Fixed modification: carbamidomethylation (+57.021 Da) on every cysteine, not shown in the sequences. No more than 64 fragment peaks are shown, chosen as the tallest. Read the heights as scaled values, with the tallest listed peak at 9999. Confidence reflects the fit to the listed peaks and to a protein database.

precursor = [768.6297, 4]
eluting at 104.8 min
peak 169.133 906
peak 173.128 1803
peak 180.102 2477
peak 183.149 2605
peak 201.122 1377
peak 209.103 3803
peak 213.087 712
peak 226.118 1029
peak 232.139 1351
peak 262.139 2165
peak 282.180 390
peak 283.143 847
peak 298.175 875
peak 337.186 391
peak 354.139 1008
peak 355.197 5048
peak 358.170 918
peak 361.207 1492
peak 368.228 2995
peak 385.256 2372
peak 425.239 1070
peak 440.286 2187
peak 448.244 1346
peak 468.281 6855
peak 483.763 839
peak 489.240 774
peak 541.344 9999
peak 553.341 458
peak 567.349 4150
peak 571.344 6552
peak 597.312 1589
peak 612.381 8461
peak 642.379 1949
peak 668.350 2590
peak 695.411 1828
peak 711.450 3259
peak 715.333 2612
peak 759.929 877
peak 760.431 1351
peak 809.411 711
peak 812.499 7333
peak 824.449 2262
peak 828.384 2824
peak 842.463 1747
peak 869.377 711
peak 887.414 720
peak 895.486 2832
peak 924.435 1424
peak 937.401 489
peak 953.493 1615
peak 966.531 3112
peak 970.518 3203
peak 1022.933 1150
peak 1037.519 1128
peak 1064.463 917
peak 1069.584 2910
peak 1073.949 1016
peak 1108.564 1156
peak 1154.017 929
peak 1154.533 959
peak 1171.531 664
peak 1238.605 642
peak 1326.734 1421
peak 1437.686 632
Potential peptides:
* AHFLQACPDCLVM[Oxidation]HFSNTITVAGVPIR as its M+1 isotope | uncertain, 40%
* AHFLQACPDCLVM[Oxidation]HFSN[Deamidated]TITVAGVPIR | outside chance, 35%
The 1 Da shift has two readings: isotope or deamidation.
Fragment annotation for the first candidate:
| m/z | ion |
|---|---|
| 385.256 | y3 |
| 541.344 | y5 |
| 612.381 | y6 |
| 711.450 | y7 |
| 812.499 | y8 |
| 209.103 | b2 |
| 597.312 | b5 |
| 668.350 | b6 |
| 828.384 | b7 |
| 1022.933 | b17^2+ |
| 368.228 | y3-NH3 |
| 1064.463 | b18-H2O^2+ |
| 1171.531 | b20-H2O^2+ |

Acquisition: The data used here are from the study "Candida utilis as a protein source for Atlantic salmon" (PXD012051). Species sampled: Salmo salar. Sample details: material: blood plasma. Proteins were proteolysed with trypsin. Measured on Q Exactive.